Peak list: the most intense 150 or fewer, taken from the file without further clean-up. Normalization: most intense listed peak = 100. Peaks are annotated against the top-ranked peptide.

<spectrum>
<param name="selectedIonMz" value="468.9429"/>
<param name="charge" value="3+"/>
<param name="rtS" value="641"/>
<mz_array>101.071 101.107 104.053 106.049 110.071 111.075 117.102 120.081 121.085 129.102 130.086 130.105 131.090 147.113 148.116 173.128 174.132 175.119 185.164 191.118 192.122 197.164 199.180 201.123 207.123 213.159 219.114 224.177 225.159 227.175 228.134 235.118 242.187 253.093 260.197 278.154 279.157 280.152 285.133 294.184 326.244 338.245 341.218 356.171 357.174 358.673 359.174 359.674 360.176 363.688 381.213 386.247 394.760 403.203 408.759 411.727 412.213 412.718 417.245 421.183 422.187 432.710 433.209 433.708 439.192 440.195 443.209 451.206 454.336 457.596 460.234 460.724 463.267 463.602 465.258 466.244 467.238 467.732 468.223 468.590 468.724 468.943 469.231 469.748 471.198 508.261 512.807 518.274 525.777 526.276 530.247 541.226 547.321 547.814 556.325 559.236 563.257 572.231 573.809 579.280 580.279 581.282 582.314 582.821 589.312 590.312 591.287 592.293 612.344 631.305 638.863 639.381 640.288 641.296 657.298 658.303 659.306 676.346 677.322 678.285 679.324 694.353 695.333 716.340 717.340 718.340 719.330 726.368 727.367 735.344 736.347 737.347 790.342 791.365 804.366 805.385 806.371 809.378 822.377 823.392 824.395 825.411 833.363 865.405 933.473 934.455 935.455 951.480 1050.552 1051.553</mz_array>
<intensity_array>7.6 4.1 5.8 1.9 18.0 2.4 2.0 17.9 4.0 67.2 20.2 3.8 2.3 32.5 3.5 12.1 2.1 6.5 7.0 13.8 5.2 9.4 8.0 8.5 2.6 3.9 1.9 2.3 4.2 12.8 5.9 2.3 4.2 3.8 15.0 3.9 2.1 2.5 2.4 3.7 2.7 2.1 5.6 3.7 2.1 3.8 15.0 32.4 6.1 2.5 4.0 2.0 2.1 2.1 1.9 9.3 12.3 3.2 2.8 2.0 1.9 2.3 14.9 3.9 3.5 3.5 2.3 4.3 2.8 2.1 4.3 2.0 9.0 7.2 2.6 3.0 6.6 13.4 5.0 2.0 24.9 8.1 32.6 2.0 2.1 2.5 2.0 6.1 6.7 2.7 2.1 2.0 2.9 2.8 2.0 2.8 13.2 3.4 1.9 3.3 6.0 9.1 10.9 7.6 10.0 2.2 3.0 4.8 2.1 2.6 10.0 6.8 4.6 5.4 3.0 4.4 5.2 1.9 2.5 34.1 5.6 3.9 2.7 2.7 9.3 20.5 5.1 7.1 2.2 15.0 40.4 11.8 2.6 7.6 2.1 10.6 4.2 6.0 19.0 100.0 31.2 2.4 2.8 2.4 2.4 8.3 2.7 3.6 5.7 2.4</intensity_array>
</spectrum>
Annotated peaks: 147.11 -> y1 +K | 294.18 -> y2 +F | 381.21 -> y3 +S | 518.27 -> y4 +H | 589.31 -> y5 +A | 726.37 -> y6 +H | 363.69 -> y6^2 | 412.21 -> y7^2 +P | 951.48 -> y8 +Q | 1050.55 -> y9 +V | 525.78 -> y9^2 | 582.31 -> y10^2 +L | 638.86 -> y11^2 +L | 242.19 -> b2 +KL | 454.34 -> b4 +LV | 408.76 -> b7^2 +QPH | 512.81 -> b9^2 +AH | 556.33 -> b10^2 +S | 129.10 -> y1-H2O | 130.09 -> y1-NH3 | 403.20 -> y7-H2O^2 | 933.47 -> y8-H2O | 934.46 -> y8-NH3 | 467.24 -> y8-H2O^2 | 573.81 -> y10-NH3^2 | 224.18 -> b2-H2O | 225.16 -> b2-NH3 | 338.25 -> b3-NH3 | 547.32 -> b10-H2O^2 | 547.81 -> b10-NH3^2 | 101.11 -> a1 | 463.27 -> prec-NH3^3 | 468.94 -> prec^3 | 326.24 -> internal LLV | 341.22 -> internal LVQ | 530.25 -> internal PHAHS | 101.07 -> Imm-Q | 110.07 -> Imm-H | 120.08 -> Imm-F | 111.08 -> Imm-H+i | 121.09 -> Imm-F+i | 130.11 -> y1-H2O+i | 131.09 -> y1-NH3+i | 148.12 -> y1+i | 412.72 -> y7^2+i | 463.60 -> prec-NH3^3+i | 526.28 -> y9^2+i | 582.82 -> y10^2+i | 590.31 -> y5+i | 727.37 -> y6+i | 935.46 -> y8-NH3+i | 1051.55 -> y9+i
Putative IDs:
1. KLLVQPHAHSFK [high, 99%]
PTMs: none
Elemental formula: C66H105N19O15
Calculated mass: 1403.8038 Da
Error: +2.2 ppm
Matched intensity: 32%
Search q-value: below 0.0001
Neutral mass: 1403.807 Da
Residues whose order the peaks leave open: none
Apparently also in the isolation window: AFHDSVMK/2 at m/z 467.73, with 219.11 -> b2 | 278.15 -> y2 | 356.17 -> b3 | 471.20 -> b4 | 579.28 -> y5 | 657.30 -> b6 | 716.34 -> y6

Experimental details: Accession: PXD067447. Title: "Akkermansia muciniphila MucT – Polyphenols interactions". Sampled organism(s): Akkermansia muciniphila ATCC BAA-835. Sample details: strain: MucT (ATCC BAA-835); material: cells; medium: basal medium; treatment: vehicle control; time: 12 h. Enzymatic digestion was performed using trypsin. Spectra were recorded on Orbitrap Exploris 480 using HCD fragmentation.